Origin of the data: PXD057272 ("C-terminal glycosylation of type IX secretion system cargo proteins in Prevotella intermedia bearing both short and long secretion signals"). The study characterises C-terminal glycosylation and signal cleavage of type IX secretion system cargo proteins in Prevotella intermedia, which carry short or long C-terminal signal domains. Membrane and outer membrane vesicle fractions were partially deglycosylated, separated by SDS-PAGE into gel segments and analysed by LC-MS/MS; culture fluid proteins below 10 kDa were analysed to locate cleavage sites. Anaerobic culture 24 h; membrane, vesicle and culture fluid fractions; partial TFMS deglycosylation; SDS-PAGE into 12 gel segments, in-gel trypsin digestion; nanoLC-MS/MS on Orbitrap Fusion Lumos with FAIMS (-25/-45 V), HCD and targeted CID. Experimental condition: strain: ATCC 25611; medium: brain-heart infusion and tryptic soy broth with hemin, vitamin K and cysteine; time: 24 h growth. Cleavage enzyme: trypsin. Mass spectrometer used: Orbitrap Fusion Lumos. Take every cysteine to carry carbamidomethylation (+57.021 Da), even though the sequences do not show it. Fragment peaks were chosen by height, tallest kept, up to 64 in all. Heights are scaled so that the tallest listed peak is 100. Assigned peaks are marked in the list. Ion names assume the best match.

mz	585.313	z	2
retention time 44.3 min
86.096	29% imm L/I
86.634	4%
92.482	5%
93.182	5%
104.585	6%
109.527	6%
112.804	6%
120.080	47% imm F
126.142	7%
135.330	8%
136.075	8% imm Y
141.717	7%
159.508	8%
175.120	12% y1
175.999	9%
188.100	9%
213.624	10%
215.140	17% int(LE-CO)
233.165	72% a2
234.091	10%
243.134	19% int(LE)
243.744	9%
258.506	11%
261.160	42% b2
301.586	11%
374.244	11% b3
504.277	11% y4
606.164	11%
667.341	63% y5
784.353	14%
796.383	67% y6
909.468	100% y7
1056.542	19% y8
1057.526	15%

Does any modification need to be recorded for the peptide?
No, none.

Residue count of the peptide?
9 residues.

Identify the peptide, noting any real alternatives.
LFLEYISER (99%)